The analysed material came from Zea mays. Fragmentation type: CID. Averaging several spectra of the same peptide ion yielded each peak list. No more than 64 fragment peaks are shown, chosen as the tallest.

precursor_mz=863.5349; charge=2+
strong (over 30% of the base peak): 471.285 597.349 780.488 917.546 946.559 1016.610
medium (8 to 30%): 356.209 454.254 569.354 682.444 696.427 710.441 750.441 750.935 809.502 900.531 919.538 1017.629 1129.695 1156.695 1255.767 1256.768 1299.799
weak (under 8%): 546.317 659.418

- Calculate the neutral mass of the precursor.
  1725.055 Da, the result of (m/z minus 1.00728) times 2.

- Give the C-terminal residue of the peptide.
  Lysine (K)

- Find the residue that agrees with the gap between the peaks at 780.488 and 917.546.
  The two peaks differ by 137.058; this matches histidine (H), residue mass 137.059.

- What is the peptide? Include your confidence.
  {"LLEAGLLVHPLVPLNK": "high"}

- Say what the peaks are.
  356.21 [b3] | 471.29 [y4] | 569.35 [a6] | 597.35 [b6] | 682.44 [a7] | 710.44 [b7] | 750.44 [y14²⁺] | 750.94 [y14²⁺ isotope] | 780.49 [y7] | 809.50 [b8] | 917.55 [y8] | 946.56 [b9] | 1016.61 [y9] | 1017.63 [y9 isotope] | 1129.70 [y10] | 1156.70 [b11] | 1255.77 [b12] | 1256.77 [b12 isotope] | 1299.80 [y12]

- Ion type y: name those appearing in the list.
  y4, y7, y8, y9, y10, y12 and y14.

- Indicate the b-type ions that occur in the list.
  b3, b6, b7, b8, b9, b11 and b12.

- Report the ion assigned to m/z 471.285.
  The signal at m/z 471.285 corresponds to y4, namely the last 4 residues (PLNK), charge 1+.